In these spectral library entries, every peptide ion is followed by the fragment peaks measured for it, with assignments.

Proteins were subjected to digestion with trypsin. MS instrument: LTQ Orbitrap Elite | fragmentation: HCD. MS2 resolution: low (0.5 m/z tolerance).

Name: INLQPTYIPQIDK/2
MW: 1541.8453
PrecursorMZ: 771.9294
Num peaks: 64
131.1 6
147.1 9 y1
183.1 6
200.1 9 a2
201.1 6
211.2 9 b2-NH3
226.1 14
227.2 10
228.2 80 b2
242.2 11
294.5 6
296.3 6
339.3 8
340.3 7
341.2 28 b3
342.1 9
343.3 7
344.2 6
356.2 11
357.2 5
358.2 12 y3-NH3
362.3 7
371.2 7
375.4 6 y3
445.4 7
447.1 15
452.2 9 b4-NH3
454.3 12
456.3 6
464.8 5
469.2 11 b4
475.1 8
476.1 8
523.1 5
526.3 6
538.2 8 y9(2+) or a5
541.6 6
558.2 7
559.6 7
582.6 10
592.9 8 y10-H2O(2+)
596.0 7
600.4 100 y5
601.4 13 y5+i
602.3 7
613.9 8
636.1 6
639.3 6 a6
644.2 7
649.2 7
700.3 6
713.5 8 y6
720.5 6
735.4 5
762.9 7
813.4 11 b7-NH3
870.4 6
876.4 10 y7
880.5 6
977.5 7 y8
1070.6 6
1074.6 82 y9
1075.6 33 y9+i
1185.6 8 y10-NH3
Probability: 99%